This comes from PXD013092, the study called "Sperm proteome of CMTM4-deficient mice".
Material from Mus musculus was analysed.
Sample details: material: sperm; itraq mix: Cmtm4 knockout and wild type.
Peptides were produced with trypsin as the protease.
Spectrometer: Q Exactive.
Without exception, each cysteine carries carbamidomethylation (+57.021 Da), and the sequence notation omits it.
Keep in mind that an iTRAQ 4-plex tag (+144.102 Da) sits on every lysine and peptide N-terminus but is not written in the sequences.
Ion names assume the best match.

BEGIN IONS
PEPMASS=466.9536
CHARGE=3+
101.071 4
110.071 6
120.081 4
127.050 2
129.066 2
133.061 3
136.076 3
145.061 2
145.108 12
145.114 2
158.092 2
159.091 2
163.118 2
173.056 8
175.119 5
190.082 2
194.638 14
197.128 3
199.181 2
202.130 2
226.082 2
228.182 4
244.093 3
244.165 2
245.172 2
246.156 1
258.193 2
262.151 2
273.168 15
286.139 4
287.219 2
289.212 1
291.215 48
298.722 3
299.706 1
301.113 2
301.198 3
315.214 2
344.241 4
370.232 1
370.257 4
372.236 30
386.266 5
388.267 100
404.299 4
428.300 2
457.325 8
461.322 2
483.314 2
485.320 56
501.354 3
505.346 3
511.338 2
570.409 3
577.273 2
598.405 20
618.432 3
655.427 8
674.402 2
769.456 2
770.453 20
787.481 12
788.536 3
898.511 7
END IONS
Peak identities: [(291.215, "y1+"), (388.267, "y2+"), (194.638, "y2++"), (501.354, "y3+"), (273.168, "b1+"), (372.236, "b2+"), (485.320, "b3+"), (598.405, "b4+"), (655.427, "b5+"), (770.453, "b6+"), (898.511, "b7+"), (370.257, "y2-H2O+"), (245.172, "a1+"), (344.241, "a2+"), (457.325, "a3+"), (570.409, "a4+"), (145.061, "internal GD-CO"), (173.056, "internal GD"), (244.093, "internal DQ"), (286.139, "internal LGD"), (301.113, "internal GDQ"), (101.071, "Imm-Q"), (145.108, "intact tag")]
Proposed peptide: QVLLGDQIPK
Confidence in the match: highly likely, 90%
Formula: C58[13C]6H111N15[15N]2O17 | Theoretical neutral mass: 1397.8486 Da | Precursor error: -6.9 ppm | Matched intensity: 77% | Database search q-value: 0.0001 | Protein's organism: Mus musculus | Order not shown by the fragments: none